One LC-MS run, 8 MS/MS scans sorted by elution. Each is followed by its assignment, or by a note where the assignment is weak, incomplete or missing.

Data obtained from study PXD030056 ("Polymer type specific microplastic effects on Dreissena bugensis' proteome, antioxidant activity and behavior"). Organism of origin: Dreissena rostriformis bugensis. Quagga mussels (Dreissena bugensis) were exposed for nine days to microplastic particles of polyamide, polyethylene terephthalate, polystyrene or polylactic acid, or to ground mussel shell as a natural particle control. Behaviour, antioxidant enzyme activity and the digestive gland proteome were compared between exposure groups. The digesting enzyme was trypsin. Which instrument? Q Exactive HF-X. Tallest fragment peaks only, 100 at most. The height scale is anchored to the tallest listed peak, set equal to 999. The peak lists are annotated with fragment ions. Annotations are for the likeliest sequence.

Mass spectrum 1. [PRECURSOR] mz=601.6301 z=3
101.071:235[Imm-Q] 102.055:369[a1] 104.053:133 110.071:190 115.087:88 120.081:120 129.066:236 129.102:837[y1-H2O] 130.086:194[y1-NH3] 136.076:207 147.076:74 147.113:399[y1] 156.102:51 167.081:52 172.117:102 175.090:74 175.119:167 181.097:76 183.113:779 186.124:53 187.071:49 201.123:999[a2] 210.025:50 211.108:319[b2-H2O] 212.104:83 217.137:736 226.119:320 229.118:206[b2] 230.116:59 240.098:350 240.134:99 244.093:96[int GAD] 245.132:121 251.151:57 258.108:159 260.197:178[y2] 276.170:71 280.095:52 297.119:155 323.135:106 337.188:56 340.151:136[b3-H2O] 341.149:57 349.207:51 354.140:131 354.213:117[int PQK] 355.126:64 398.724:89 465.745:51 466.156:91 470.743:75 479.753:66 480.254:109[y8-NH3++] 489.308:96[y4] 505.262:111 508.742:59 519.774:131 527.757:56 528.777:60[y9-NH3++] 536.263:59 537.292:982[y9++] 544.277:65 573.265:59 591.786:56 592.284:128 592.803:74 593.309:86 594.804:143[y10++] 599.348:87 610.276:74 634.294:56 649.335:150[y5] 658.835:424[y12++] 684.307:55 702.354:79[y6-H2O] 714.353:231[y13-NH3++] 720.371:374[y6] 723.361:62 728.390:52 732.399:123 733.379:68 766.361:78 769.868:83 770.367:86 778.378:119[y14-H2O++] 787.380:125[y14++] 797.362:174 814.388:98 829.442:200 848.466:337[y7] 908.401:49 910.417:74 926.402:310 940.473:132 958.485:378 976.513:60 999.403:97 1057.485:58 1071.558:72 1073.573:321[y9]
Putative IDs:
1) EVEQGADPQKAC[Carbamidomethyl]TQLK isolated at M+1 (99%)
Modifications: carbamidomethylation on C12 | Elemental formula: C74H124N22O28S | Residues the ladder does not order: E1-V2, E3-Q4, G5-A6, P8-Q9, T13-Q14

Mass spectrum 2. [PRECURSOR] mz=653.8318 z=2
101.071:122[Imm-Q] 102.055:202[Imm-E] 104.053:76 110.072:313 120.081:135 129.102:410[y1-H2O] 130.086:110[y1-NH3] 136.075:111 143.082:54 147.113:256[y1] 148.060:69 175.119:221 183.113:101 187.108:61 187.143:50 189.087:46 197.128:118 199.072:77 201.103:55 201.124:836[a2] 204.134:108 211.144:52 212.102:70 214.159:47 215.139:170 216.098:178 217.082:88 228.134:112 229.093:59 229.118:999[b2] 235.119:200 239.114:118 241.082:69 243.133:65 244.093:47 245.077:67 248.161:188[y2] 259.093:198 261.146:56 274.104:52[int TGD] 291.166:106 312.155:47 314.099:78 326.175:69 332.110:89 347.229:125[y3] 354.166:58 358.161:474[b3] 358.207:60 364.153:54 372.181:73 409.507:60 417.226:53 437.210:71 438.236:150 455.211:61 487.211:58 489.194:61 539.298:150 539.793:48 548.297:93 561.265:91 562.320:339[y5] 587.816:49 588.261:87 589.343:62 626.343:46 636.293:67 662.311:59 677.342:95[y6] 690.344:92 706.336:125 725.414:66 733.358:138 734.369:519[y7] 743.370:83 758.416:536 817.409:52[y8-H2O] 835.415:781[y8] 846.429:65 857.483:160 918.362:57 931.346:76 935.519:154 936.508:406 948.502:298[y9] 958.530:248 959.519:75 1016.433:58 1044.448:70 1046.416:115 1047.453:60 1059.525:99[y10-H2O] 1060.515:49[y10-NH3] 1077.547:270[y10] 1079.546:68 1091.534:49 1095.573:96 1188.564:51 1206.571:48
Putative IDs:
1) VEELTGDSQVTK isolated at M+1 (99%)
Modifications: none | Elemental formula: C54H92N14O23 | Residues the ladder does not order: V1-E2, S8-Q9

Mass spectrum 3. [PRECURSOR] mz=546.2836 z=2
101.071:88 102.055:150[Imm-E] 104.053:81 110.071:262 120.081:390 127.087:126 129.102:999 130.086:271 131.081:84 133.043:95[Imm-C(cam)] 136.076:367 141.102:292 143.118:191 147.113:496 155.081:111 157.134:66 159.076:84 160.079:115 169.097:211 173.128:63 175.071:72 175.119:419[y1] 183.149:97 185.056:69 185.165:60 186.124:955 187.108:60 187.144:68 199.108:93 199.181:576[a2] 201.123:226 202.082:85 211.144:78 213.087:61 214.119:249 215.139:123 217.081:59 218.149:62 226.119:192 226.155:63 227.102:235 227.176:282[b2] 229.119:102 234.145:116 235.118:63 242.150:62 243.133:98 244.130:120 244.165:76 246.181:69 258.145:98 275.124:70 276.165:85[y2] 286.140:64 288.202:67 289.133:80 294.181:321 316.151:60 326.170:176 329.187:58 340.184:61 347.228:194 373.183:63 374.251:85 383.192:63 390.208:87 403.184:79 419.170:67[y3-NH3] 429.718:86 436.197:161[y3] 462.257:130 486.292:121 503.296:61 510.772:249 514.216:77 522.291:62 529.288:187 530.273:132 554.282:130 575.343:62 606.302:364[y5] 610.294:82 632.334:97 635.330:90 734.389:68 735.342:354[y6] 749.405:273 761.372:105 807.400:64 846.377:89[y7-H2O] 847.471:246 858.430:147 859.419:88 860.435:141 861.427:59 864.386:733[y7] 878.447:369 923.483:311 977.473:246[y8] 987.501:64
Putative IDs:
1) ILEEGIC[Carbamidomethyl]TR isolated at M+1 (99%)
Modifications: carbamidomethylation on C7 | Elemental formula: C45H79N13O16S | Residues the ladder does not order: G5-I6

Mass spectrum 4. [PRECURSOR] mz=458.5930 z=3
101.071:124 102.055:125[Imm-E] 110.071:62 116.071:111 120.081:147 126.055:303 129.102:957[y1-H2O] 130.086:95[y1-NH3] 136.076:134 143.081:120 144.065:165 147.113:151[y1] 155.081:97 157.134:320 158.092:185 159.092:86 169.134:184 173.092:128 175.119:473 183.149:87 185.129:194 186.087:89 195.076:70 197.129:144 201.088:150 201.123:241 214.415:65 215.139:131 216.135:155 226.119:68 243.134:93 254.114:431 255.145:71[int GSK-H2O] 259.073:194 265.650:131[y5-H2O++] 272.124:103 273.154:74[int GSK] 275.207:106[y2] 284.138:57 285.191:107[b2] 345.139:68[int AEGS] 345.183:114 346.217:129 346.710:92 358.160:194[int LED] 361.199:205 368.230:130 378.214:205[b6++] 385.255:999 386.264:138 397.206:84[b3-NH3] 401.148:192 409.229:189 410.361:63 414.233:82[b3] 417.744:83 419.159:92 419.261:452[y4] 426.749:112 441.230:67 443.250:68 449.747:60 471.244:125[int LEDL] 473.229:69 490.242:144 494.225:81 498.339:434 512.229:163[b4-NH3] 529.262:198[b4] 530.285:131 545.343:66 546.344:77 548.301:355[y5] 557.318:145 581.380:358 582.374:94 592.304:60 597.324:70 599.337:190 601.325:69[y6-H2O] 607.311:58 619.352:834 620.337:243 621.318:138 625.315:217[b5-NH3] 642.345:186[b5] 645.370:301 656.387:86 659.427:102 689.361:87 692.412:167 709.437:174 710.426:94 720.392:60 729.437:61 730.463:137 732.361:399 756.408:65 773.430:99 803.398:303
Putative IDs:
1) [Carbamyl]-KLEDLIAEGSKK (85%)
Modifications: carbamylation on the N-terminus | Elemental formula: C59H104N16O21 | Residues the ladder does not order: K1-L2, G9-S10

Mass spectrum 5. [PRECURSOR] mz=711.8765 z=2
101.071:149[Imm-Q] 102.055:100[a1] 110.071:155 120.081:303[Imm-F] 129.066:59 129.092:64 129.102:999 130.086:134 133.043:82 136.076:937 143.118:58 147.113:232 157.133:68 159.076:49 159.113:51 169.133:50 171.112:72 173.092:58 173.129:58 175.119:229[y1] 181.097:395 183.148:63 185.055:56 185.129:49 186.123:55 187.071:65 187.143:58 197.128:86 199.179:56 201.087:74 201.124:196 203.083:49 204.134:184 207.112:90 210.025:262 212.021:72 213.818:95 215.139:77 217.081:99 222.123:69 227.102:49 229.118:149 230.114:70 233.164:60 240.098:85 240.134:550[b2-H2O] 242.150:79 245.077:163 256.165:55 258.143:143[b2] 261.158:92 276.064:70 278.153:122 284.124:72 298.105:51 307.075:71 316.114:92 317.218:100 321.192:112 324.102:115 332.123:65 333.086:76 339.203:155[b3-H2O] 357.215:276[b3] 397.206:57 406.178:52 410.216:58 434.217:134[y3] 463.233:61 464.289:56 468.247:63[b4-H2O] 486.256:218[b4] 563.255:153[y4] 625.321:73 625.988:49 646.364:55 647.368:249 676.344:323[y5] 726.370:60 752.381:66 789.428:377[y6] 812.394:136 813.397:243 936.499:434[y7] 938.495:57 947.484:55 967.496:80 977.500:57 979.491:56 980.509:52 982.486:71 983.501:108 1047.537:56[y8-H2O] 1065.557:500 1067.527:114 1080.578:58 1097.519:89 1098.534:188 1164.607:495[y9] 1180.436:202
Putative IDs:
1) EKVEFILEQMR isolated at M+1 (99%)
Modifications: none | Elemental formula: C63H104N16O19S | Residues the ladder does not order: E1-K2, Q9-M10

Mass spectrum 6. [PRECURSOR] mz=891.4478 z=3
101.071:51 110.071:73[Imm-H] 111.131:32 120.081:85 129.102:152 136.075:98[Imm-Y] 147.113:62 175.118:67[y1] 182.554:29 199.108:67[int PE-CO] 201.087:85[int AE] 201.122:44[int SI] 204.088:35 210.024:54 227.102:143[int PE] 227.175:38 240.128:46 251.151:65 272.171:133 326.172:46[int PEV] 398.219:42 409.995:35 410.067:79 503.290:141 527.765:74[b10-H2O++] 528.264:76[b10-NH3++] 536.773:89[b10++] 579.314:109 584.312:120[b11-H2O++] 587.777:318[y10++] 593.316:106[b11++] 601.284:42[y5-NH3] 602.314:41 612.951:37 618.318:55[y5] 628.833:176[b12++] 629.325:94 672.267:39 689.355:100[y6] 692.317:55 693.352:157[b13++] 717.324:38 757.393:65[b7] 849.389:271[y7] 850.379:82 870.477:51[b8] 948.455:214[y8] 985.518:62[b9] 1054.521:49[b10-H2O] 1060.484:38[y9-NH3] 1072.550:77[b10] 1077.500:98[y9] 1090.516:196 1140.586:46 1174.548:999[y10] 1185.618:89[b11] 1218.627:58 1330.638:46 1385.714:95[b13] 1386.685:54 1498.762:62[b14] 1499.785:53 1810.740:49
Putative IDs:
1) KTGAHYVIDSIAELPEVC[Carbamidomethyl]AD[Methyl]INSR (55%)
2) KTGAHYVIDSIAELPEVC[Carbamidomethyl]ADINSR[Methyl] (20%)

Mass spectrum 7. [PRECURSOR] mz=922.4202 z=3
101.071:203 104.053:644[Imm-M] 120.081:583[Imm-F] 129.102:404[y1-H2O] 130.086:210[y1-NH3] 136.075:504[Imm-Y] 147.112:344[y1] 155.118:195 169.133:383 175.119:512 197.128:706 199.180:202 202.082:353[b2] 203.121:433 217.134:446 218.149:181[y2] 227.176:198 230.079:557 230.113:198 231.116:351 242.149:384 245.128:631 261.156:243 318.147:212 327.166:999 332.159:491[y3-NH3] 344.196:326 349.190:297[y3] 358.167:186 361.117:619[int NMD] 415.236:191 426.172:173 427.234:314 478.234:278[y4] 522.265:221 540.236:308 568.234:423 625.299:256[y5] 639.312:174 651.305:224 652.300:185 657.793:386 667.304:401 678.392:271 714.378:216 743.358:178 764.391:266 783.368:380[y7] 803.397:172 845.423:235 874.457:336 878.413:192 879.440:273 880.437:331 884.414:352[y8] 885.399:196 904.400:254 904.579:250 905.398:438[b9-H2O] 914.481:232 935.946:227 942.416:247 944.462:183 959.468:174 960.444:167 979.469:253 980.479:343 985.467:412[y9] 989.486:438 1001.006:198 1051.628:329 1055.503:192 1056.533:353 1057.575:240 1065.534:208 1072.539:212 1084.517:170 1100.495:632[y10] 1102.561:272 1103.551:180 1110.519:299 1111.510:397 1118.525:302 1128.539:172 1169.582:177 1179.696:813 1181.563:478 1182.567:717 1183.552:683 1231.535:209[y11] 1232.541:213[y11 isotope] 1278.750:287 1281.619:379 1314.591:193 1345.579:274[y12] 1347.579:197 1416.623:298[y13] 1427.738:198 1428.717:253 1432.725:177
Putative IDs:
1) NSGQ[Deamidated]TYTGIPVMVANMDTTGTFEMAK (40%)
2) N[Deamidated]SGQTYTGIPVMVANMDTTGTFEMAK (35%)
3) NSGQTYTGIPVMVANMDTTGTFEMAK isolated at M+1 (15%)

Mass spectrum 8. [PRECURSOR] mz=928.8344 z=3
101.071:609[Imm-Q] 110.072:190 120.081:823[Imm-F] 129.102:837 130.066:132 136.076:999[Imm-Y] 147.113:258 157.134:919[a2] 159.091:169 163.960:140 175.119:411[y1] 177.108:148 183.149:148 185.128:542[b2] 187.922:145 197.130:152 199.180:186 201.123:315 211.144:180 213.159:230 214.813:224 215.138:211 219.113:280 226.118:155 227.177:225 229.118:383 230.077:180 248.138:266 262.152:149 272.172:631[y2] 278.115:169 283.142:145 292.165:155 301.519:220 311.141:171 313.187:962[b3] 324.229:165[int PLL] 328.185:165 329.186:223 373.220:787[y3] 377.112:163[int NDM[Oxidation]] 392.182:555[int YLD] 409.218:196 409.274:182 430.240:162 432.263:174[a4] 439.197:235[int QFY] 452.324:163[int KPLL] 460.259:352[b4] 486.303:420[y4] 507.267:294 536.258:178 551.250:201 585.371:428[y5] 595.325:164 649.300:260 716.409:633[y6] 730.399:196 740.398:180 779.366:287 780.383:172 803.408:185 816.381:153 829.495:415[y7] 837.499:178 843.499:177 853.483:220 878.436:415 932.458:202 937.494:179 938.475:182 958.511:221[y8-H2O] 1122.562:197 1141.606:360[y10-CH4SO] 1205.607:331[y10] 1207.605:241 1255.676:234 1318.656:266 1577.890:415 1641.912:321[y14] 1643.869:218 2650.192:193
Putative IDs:
1) AIQFYLDYKPLLLNDM[Oxidation]LMVLTPR isolated at M+1 (98%)
Modifications: oxidation on M16 | Elemental formula: C130H207N29O34S2 | Residues the ladder does not order: A1-I2, Y5-K9, P10-L13, N14-M16